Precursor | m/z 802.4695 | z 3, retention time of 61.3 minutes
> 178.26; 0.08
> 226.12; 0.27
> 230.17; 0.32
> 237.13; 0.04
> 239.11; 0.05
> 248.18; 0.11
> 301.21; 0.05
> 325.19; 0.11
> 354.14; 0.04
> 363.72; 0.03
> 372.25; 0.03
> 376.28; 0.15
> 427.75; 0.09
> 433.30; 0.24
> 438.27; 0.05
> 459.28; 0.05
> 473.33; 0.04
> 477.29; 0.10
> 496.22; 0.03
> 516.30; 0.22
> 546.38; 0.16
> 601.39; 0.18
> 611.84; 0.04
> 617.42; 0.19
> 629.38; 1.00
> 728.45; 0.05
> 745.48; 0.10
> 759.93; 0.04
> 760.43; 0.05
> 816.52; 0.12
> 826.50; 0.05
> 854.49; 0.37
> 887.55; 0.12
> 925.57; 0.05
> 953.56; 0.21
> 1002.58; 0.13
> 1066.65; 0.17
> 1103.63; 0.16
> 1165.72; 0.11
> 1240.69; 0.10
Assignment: [TMT6plex]-AASGLPQVLVHTDAAQALGK[TMT6plex]
Match probability: 99%
PTMs: a TMT 6/10/11-plex tag on the N-terminus and a TMT 6/10/11-plex tag on K20; Formula: C101[13C]8H183N27[15N]2O31; Mass error: +0.9 ppm; Explained intensity: 91%; Cleavages seen: 18 of 19; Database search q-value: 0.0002
Ions assigned: internal PQ = 226.12 | whole tag = 230.17 | internal VH = 237.13 | internal HT = 239.11 | b1 = 301.21 | internal PQV = 325.19 | internal HTD = 354.14 | b2 = 372.25 | y1 = 376.28 | y2 = 433.30 | internal LPQV = 438.27 | b3 = 459.28 | b4 = 516.30 | y3 = 546.38 | a5 = 601.39 | y10-H2O++ = 611.84 | y4 = 617.42 | b5 = 629.38 | y5-NH3 = 728.45 | y5 = 745.48 | b13++ = 759.93 | b13++ isotope = 760.43 | y6 = 816.52 | a7 = 826.50 | b7 = 854.49 | y7 = 887.55 | a8 = 925.57 | b8 = 953.56 | y8 = 1002.58 | b9 = 1066.65 | y9 = 1103.63 | b10 = 1165.72 | y10 = 1240.69

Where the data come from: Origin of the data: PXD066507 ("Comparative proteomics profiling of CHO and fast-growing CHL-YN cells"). Source species: Cricetulus griseus. Conditions of this sample: tmt channels: CHO-K1-IgG cells, CHL-YN-IgG cells, lung tissue (triplicates); fraction: 12. Enzyme: trypsin. Acquisition: HCD on Orbitrap Fusion Lumos.